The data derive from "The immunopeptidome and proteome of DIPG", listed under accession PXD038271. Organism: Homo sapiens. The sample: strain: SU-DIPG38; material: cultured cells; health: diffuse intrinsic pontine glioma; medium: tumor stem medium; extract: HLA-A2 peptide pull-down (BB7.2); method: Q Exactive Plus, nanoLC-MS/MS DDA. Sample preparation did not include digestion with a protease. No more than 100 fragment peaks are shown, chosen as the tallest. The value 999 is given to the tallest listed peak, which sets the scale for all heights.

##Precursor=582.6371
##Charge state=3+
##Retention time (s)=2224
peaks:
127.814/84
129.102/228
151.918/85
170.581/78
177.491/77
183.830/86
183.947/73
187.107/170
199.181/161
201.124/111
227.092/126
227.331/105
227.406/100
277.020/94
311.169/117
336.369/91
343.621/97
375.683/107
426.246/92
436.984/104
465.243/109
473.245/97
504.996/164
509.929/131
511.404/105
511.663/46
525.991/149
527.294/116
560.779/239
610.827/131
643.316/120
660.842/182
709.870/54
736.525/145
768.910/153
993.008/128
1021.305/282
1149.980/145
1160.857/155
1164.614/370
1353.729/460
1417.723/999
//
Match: VTQPTVGM[+15.9949]NFKTPRGP
Posterior probability: 90%
Other candidates: nothing close
Molecular formula: C76H124N22O23S | Bonds covered: 6 of 15 | Observed mass: 1744.889 Da
Peaks accounted for: 201.124 -> b2; 311.169 -> b3-H2O; 426.246 -> y4; 473.245 -> y13^3; 527.294 -> y5; 560.779 -> y10^2; 660.842 -> b12^2; 1353.729 -> y13-CH4SO; 1417.723 -> b13